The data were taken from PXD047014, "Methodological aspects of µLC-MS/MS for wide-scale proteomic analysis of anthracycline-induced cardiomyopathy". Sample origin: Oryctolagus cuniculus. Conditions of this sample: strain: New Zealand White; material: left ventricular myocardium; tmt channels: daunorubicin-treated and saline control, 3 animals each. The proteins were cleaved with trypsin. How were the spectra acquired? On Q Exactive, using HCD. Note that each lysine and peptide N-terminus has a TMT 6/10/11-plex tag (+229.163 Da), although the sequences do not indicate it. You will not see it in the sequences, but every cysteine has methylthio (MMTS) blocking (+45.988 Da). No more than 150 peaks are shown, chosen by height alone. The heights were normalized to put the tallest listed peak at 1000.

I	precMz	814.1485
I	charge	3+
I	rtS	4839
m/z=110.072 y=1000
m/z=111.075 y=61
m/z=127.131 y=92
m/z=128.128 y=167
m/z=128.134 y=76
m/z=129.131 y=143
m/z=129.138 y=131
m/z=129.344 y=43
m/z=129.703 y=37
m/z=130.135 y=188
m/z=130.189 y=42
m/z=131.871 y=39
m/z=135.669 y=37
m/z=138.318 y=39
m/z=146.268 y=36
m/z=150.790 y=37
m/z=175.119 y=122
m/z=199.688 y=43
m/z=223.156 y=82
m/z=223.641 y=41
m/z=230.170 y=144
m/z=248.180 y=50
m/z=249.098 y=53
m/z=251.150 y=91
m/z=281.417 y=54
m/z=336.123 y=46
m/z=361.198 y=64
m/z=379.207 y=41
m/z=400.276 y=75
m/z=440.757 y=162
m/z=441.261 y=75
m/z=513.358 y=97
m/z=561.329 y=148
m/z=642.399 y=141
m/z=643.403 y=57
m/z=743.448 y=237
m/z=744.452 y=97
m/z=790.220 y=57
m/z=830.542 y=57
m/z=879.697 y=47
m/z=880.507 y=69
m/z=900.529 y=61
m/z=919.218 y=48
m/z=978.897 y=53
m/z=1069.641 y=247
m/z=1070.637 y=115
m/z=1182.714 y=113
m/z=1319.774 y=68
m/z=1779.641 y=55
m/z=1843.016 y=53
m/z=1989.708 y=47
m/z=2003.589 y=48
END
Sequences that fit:
1. VALETHLQHLGLGGELILAAR (90%)
Modified residues: only the fixed ones
Mass error: +2.9 ppm
Share of listed intensity explained: 77%
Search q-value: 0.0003
Observed mass: 2439.424 Da
Marked peaks:
mz,ion
110.07,imm. H
111.08,imm. H iso1
127.13,reporter ion
128.13,reporter ion
128.13,reporter ion
129.13,reporter ion
129.14,reporter ion
130.14,reporter ion
175.12,y1
223.16,int HL-28
230.17,intact tag
251.15,int HL
379.21,int HLQ
400.28,b2
440.76,b6^2
441.26,b6^2 iso1
513.36,b3
561.33,b8^2
642.40,b4
643.40,b4 iso1
743.45,b5
744.45,b5 iso1
880.51,b6
1069.64,y11
1070.64,y11 iso1
1182.71,y12
1319.77,y13